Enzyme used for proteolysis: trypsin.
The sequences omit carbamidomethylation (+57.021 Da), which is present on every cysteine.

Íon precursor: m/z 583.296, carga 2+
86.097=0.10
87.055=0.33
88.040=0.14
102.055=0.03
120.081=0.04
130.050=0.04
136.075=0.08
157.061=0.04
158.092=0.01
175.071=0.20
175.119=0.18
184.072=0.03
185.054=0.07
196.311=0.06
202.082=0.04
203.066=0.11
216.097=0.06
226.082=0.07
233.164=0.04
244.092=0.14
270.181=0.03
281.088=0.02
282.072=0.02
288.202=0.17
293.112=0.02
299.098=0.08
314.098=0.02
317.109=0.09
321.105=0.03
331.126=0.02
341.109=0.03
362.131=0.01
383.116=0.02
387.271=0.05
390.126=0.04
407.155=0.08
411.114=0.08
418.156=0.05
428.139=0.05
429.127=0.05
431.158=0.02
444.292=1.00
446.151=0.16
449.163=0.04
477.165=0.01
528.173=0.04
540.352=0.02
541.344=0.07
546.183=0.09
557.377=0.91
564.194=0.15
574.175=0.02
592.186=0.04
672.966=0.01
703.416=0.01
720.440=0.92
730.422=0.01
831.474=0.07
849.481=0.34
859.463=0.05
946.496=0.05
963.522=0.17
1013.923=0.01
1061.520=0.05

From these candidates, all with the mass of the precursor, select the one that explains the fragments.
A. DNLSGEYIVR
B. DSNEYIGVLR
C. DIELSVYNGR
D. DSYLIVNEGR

B = DSNEYIGVLR. b and y ions matched to peaks: 2 for A, 11 for B, 1 for C and 3 for D.

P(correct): 0.99
Peak labels:
  444.292 y4
  720.440 y6
  557.377 y5
  849.481 y7
  87.055 Imm-N
  175.071 a2
  175.119 y1
  288.202 y2
  963.522 y8
  446.151 b4
  88.040 a1
  244.092 internal NE
  203.066 b2
  86.097 Imm-L/I
  317.109 b3
  299.098 b3-H2O
  136.075 Imm-Y
  407.155 internal NEY
  831.474 y7-H2O
  226.082 internal NE-H2O
  185.054 b2-H2O
  216.097 internal NE-CO
  428.139 b4-H2O
  387.271 y3
  946.496 y8-NH3
  418.156 a4
  429.127 b4-NH3
  202.082 internal SN
  592.186 b5-NH3
  270.181 internal IGV
  184.072 internal SN-H2O
  102.055 Imm-E
  540.352 y5-NH3
  331.126 internal SNE
  293.112 internal EY
  158.092 y1-NH3
  703.416 y6-NH3